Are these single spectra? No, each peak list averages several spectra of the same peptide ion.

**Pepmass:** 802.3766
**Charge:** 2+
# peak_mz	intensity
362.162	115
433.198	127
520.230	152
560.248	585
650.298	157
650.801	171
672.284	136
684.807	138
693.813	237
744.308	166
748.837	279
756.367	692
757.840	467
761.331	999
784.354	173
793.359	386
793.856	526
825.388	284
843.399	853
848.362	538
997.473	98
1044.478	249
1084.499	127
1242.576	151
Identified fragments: y4 (362.162), y5 (433.198), y6 (520.230), y9 (761.331), y10 (848.362), y12 (1044.478), b5 (560.248), b7 (756.367), b8 (843.399), b10 (997.473), b11 (1084.499), b13 (1242.576), b14^2 (650.298), b15^2 (693.813), b16^2 (757.840), y9-NH3 (744.308), b8-H2O (825.388), b15-H2O^2 (684.807), b16-H2O^2 (748.837), parent-H2O^2 (793.359), parent-NH3^2 (793.856), b14^2+i (650.801)
Assignment: VHGHEPVSPGSSAGSQA
How sure: confident
Mods: none | Elemental formula: C66H102N22O25 | Calculated mass: 1602.7386 Da | Intensity explained: 96% | Backbone bonds with an ion: 10 of 16

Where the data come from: The sample originates from Zea mays. Method used for fragmentation: CID.